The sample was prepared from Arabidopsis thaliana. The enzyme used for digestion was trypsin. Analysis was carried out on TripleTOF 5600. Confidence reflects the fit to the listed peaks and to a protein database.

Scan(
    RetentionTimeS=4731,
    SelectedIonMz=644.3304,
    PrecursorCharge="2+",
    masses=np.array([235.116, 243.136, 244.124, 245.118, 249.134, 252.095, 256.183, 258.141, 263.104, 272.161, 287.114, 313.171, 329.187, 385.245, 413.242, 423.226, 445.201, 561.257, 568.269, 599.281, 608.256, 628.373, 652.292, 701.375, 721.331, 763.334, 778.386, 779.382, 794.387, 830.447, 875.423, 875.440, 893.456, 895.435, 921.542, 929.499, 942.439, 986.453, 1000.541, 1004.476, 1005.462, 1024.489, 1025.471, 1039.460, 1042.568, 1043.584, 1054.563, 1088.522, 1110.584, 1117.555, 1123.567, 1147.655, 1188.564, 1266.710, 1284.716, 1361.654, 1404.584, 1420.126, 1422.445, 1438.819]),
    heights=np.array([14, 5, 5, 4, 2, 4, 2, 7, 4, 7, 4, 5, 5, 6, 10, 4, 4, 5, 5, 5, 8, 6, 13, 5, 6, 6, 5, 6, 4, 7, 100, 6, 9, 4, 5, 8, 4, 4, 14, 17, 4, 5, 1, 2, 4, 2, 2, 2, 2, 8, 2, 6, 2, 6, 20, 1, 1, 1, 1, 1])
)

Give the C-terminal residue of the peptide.
R (arginine).

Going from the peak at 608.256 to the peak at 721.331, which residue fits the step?
The interval measures 113.075 and matches leucine or isoleucine (L/I), residue mass 113.084.

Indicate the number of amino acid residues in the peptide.
Peptide length = 11 residues.

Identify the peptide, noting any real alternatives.
VALEPGISC(cam)WR
Est. probability: 0.99

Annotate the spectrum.
875.423  y7
1004.476  y8
413.242  b4
608.256  y4
1117.555  y9
721.331  y5
385.245  a4
986.453  y8-18
1188.564  y10

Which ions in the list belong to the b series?
b4.

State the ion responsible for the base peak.
m/z: 875.423 | Ion: y7 | Description: the last 7 residues (PGISCWR), charge 1+

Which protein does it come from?
Sorbitol dehydrogenase (SDH, Q9FJ95), residues 101 to 111.